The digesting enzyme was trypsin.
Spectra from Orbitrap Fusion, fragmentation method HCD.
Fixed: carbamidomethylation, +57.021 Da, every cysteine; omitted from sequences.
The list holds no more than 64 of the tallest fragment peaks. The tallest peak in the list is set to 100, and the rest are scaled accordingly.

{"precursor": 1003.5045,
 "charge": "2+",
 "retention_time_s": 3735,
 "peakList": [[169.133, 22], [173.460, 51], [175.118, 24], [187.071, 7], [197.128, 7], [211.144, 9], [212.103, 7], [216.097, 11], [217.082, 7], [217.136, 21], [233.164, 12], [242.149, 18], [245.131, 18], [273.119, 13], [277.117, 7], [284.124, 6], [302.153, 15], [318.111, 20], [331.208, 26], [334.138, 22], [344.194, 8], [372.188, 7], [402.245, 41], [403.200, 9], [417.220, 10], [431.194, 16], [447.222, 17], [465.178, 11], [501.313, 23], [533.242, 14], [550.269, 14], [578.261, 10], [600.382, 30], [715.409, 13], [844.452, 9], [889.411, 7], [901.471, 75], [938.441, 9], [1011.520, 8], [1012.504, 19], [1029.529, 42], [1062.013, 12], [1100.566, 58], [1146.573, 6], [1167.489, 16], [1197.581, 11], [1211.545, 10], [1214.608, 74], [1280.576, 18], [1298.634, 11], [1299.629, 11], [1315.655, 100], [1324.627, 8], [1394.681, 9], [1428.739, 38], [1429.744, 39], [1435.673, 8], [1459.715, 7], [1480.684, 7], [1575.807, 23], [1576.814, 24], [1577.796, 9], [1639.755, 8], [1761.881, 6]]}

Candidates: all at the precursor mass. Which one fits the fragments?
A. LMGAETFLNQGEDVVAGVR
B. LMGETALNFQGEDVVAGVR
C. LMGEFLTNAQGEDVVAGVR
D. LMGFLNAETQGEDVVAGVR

C, LMGEFLTNAQGEDVVAGVR.

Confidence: 99%
Peak identities:
  175.118 y1+
  187.071 internal GE
  216.097 internal TN
  217.136 a2+
  245.131 b2+
  277.117 internal EF
  302.153 b3+
  318.111 internal MGE
  331.208 y3+
  334.138 internal GEF
  402.245 y4+
  403.200 a4+
  431.194 b4+
  447.222 internal GEFL
  465.178 internal MGEF
  501.313 y5+
  550.269 a5+
  578.261 b5+
  600.382 y6+
  715.409 y7+
  844.452 y8+
  889.411 b8-NH3+
  901.471 y9+
  938.441 y18-NH3++
  1011.520 y10-H2O+
  1012.504 y10-NH3+
  1029.529 y10+
  1100.566 y11+
  1197.581 y12-NH3+
  1214.608 y12+
  1298.634 y13-NH3+
  1299.629 y13-NH3+ isotope
  1315.655 y13+
  1428.739 y14+
  1429.744 y14+ isotope
  1575.807 y15+
  1576.814 y15+ isotope
  1761.881 y17+